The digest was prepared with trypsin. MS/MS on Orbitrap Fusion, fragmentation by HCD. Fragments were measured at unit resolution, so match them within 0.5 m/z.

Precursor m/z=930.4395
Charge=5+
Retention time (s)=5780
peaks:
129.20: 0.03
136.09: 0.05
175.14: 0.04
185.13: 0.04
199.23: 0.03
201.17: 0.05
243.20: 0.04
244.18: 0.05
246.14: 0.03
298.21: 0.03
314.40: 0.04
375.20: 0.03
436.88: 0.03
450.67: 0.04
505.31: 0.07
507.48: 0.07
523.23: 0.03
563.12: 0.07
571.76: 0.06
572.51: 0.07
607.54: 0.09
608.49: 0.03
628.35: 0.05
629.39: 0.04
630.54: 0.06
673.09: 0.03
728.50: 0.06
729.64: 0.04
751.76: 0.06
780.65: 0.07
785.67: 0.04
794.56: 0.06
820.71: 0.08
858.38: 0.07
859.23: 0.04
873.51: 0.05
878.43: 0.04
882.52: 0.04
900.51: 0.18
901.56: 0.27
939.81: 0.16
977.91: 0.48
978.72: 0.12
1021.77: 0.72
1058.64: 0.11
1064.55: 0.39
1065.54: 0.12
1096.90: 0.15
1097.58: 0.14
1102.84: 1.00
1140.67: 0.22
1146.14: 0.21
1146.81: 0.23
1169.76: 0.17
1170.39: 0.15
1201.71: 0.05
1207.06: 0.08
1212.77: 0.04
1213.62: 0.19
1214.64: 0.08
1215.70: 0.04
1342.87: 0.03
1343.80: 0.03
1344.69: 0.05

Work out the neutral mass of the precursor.
Taking the proton mass 1.00728 off the m/z and then multiplying by 5 gives 4647.161 Da.

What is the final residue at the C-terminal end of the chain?
That is arginine (R).

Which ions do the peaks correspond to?
175.14 y1, 246.14 y2, 505.31 y5, 1146.81 y10, 630.54 y11(2+), 901.56 y23(3+), 939.81 y24(3+), 977.91 y25(3+), 1064.55 y27(3+), 1146.14 y29(3+), 1169.76 y30(3+), 243.20 b2, 728.50 b6, 900.51 b8, 507.48 b9(2+), 1213.62 b11, 607.54 b11(2+), 1344.69 b12, 794.56 b14(2+), 882.52 b8-18, 1214.64 b11 isotope

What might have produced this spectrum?
1) ELRETVGDLEAMNEMNDELQENARETELELREQLDMAGAR (98%)

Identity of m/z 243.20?
m/z 243.20 is identified as b2, representing the first 2 residues (EL), charge 1+.